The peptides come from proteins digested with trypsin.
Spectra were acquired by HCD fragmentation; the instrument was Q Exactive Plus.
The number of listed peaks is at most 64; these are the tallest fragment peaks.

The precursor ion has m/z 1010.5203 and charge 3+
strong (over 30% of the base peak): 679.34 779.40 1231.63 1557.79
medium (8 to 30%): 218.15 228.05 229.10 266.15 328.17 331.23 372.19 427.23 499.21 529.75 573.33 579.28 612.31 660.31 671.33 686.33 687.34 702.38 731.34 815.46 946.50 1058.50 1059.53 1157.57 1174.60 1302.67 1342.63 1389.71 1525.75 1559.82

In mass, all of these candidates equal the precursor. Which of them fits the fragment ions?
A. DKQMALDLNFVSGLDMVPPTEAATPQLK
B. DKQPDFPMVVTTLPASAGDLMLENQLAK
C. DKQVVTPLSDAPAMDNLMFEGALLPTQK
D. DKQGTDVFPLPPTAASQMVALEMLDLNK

Which one? B, DKQPDFPMVVTTLPASAGDLMLENQLAK. Tally of matched b and y ions: 2 for A, 18 for B, 1 for C and 1 for D.

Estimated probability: 99%
Labelled peaks:
y2	218.15
y3	331.23
y5	573.33
y6	702.38
y7	815.46
y8	946.50
y10	1174.60
y11	1231.63
y12	1302.67
y13	1389.71
y15	1557.79
y15(2+)	779.40
b3	372.19
b6	731.34
b9	1058.50
b9(2+)	529.75
b10	1157.57
b10(2+)	579.28
b12-NH3	1342.63
b12-H2O(2+)	671.33
int(PM)	229.10
int(PMV)	328.17
int(PMVV)	427.23
int(PASAGD)	499.21